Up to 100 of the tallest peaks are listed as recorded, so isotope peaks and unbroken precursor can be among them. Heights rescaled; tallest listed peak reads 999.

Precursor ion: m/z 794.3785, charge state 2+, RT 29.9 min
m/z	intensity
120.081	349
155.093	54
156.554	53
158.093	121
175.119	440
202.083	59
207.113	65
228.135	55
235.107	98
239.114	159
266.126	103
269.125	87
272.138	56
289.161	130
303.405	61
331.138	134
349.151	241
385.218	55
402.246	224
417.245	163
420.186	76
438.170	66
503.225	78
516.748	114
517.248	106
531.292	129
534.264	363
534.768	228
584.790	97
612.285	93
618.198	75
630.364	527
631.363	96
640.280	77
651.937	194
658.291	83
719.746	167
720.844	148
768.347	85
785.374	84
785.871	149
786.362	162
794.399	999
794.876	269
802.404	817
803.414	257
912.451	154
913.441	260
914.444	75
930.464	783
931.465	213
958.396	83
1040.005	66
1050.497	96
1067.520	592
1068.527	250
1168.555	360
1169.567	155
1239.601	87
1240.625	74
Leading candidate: FSNATHQGDVELNR
Certainty: confident, 99%
PTMs: none
Molecular formula: C66H102N22O24
Calculated mass: 1586.7437 Da
Share of listed intensity explained: 78%
Bonds covered: 12 of 13
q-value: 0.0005
From protein: 3-hydroxyacyl-CoA dehydrogenase (GCM10007049_11080, A0A918PRJ7)
Organism: Echinicola pacifica
Observed mass: 1586.742 Da
Identified fragments:
immonium F: 120.081
y1-NH3: 158.093
y1: 175.119
internal SN: 202.083
a2: 207.113
internal LN: 228.135
b2: 235.107
internal TH: 239.114
internal HQ: 266.126
y2-NH3: 272.138
y2: 289.161
b3-H2O: 331.138
b3: 349.151
y3-NH3: 385.218
y3: 402.246
b4: 420.186
internal HQGD: 438.170
b5-H2O: 503.225
y4: 531.292
y9 2+: 534.264
y9 2+ M+1: 534.768
y10 2+: 584.790
y5: 630.364
y5 M+1: 631.363
b6-H2O: 640.280
b6: 658.291
y13 2+: 720.844
b7-H2O: 768.347
prec-H2O 2+: 785.374
prec-NH3 2+: 785.871
b7: 786.362
y7: 802.404
y7 M+1: 803.414
y8-H2O: 912.451
y8-NH3: 913.441
y8-NH3 M+1: 914.444
y8: 930.464
y8 M+1: 931.465
b9: 958.396
y9-NH3: 1050.497
y9: 1067.520
y9 M+1: 1068.527
y10: 1168.555
y10 M+1: 1169.567
y11: 1239.601

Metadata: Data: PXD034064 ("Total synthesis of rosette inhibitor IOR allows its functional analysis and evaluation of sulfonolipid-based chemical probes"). Peptides were generated by digestion with trypsin.